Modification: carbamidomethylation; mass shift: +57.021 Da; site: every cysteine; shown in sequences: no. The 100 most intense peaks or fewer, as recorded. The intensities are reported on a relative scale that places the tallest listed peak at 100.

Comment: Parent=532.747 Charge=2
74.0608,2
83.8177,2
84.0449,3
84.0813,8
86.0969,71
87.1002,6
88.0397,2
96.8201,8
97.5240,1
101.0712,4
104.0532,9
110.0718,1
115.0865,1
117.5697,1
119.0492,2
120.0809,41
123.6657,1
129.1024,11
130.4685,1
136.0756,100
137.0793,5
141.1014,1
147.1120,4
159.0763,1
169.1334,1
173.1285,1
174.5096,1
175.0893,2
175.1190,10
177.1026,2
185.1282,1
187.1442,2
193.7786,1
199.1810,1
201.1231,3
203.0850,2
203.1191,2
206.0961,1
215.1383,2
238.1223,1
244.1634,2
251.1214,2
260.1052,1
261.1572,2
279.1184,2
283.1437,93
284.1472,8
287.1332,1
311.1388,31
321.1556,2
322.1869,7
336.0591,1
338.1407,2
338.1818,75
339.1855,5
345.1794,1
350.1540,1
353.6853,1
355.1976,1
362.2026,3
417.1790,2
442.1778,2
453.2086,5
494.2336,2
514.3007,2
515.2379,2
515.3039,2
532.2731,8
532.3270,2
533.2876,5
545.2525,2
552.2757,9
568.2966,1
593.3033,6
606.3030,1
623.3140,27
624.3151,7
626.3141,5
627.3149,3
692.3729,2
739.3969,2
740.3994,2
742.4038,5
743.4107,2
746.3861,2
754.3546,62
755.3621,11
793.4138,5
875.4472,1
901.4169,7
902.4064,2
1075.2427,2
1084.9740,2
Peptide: YFMAVDYR (confidence 99%)
Modifications: none
Formula: C50H69N11O13S
Calculated monoisotopic mass: 1063.4797 Da
Bonds covered: 7 of 7
Species: Escherichia coli
Observed mass: 1063.479 Da
Residues whose order the peaks leave open: none
What each peak is: 88.0397: immonium D; 104.0532: immonium M; 120.0809: immonium F; 136.0756: immonium Y; 137.0793: immonium Y 13C; 175.0893: internal-MA-CO; 175.1190: y1; 203.0850: internal-MA; 251.1214: internal-FM-CO; 279.1184: internal-FM; 283.1437: a2; 284.1472: a2 13C; 311.1388: b2; 321.1556: y2-NH3; 338.1818: y2; 339.1855: y2 13C; 350.1540: internal-FMA; 417.1790: internal-MAVD; 442.1778: b3; 453.2086: y3; 552.2757: y4; 623.3140: y5; 624.3151: y5 13C; 754.3546: y6; 755.3621: y6 13C; 901.4169: y7
Likely interfering peptide: KVSQALDILTYTNK, 3+, precursor 531.97. Ions: 147.1120: y1; 261.1572: y2; 362.2026: y3; 514.3007: b5; 626.3141: y5; 739.3969: y6; 742.4038: b7

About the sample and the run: The material is from Escherichia coli. Sample conditions: strain: K-12; material: cell pellet; medium: M9 minimal medium with glucose. The digesting enzyme was trypsin. Spectra from Q Exactive Plus, fragmentation method HCD.